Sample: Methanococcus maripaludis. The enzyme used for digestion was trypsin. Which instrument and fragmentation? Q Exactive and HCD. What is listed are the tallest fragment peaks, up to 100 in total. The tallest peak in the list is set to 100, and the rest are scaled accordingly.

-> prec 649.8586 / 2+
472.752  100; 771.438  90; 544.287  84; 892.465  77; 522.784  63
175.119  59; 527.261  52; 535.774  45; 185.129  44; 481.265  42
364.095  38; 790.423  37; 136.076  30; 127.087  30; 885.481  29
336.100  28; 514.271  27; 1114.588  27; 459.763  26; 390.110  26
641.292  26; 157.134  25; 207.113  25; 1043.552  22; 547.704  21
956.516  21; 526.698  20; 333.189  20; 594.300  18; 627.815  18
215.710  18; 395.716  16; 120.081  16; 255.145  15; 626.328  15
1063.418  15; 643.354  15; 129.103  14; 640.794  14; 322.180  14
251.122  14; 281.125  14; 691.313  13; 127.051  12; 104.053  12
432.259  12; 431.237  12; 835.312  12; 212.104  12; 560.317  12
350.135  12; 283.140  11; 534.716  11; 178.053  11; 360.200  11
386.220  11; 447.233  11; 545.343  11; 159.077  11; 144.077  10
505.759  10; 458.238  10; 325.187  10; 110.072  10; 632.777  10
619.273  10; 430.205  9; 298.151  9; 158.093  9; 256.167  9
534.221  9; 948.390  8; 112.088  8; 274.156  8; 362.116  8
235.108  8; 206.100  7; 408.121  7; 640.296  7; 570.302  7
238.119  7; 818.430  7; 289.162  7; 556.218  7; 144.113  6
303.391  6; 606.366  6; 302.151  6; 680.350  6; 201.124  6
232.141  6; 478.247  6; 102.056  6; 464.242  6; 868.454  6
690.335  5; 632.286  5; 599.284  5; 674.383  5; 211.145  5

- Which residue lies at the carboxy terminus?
  R, that is, arginine.

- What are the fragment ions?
  y1 +R at 175.119, y3 +SA at 333.189, y4 +V at 432.259, y5 +I at 545.343, y6 +E at 674.383, y7 +P at 771.438, y7++ at 386.220, y8 +N at 885.481, y9 +A at 956.516, y10 +S at 1043.552, y11 +A at 1114.588, b2 +IA at 185.129, b3 +A at 256.167, y1-NH3 at 158.093, y8-NH3 at 868.454, b4-H2O at 325.187, a2 at 157.134, int(ANP) at 283.140, imm. E at 102.056, imm. R-NH3 at 112.088

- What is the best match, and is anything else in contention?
  IAASANPEIVSAR
P(correct): 0.99

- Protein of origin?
  Large ribosomal subunit protein uL4 (rpl4, P60846), residues 116 to 128.

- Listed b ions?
  b2 and b3.

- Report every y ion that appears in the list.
  y1, y3, y4, y5, y6, y7, y8, y9, y10 and y11.